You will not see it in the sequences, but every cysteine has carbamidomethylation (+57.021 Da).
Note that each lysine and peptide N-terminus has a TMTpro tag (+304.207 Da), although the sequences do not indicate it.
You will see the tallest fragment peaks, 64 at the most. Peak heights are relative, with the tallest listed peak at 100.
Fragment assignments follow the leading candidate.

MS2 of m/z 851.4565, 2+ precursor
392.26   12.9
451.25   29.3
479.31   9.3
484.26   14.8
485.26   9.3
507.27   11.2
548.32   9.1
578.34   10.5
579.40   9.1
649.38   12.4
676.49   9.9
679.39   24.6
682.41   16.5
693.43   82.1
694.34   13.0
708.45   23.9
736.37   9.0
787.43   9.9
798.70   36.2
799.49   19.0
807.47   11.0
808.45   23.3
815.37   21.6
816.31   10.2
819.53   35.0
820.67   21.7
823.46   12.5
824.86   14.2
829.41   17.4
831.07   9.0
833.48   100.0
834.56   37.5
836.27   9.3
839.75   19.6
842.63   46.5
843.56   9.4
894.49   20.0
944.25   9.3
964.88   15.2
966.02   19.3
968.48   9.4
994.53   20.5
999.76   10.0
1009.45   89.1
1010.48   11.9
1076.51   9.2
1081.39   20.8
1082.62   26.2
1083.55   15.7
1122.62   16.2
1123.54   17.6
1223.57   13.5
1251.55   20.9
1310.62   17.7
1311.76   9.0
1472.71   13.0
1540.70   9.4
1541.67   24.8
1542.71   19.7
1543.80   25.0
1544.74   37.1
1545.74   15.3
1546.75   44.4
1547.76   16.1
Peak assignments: {"579.40": "y2 +QK", "693.43": "y3 +N", "808.45": "y4 +D", "994.53": "y5 +W", "1122.62": "y7 +GA", "1223.57": "y8 +T", "1310.62": "y9 +S", "392.26": "b1 +S", "479.31": "b2 +S", "708.45": "b5 +TGA", "894.49": "b6 +W", "1009.45": "b7 +D", "1123.54": "b8 +N", "1251.55": "b9 +Q", "451.25": "a2 or y1", "842.63": "p-H2O²⁺", "694.34": "y3+i", "1010.48": "b7+i", "1311.76": "y9+i"}
Best hit: SSTGAWDNQK (prob. 99%)
PTMs: only the fixed ones
Molecular formula: C61[13C]14H118N16[15N]4O24
Monoisotopic mass: 1700.8979 Da
Precursor error: +0.3 ppm
Matched intensity: 36%
Bond coverage: 8 of 9
Protein's organism: Homo sapiens
Observed mass: 1700.898 Da
Peptide ends: one end was not made by the enzyme

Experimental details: Sampled organism(s): Homo sapiens. The study asks which host proteins associate with Zika virus subgenomic flaviviral RNA (sfRNA) during infection. HEK293 cells expressing a BoxB-tagged sfRNA or a control RNA motif together with the BASU biotin ligase were infected with Zika virus or mock-infected, and biotinylated proteins were captured on streptavidin and quantified by isobaric-labelled LC-MS/MS. The sample: strain: HEK293; material: streptavidin pulldown of cell lysate; extract: biotinylated proteins (BASU proximity labelling, streptavidin enrichment); mixed conditions: ZIKV sfRNA-BoxB or control RNA motif, Zika virus or mock infection. Protease for the digest: trypsin. Fragmentation: CID; instrument: Q Exactive HF. Fragments were measured at unit resolution, so match them within 0.5 m/z.